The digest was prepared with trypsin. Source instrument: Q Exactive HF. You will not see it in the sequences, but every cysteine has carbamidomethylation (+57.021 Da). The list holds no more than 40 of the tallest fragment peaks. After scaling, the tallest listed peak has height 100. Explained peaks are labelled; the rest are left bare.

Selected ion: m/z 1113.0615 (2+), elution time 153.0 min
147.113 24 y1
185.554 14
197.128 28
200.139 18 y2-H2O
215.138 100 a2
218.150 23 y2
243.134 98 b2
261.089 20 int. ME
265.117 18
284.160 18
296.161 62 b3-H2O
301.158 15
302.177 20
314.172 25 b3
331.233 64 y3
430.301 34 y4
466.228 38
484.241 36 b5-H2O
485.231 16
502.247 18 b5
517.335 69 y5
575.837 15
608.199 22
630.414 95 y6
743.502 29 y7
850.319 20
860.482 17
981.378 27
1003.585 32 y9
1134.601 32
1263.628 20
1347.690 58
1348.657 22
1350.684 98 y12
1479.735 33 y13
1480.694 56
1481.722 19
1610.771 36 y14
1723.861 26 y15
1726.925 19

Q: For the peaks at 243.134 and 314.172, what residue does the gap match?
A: The peaks are 71.038 apart, matching alanine (A) with residue mass 71.037.

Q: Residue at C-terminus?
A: The residue is lysine (K).

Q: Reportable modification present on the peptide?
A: No, there is none to report.

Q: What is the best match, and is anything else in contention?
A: EIASTLMESEMMEILSVLAK
Estimated confidence: 99%

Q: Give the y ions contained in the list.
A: y1, y2, y3, y4, y5, y6, y7, y9, y12, y13, y14 and y15.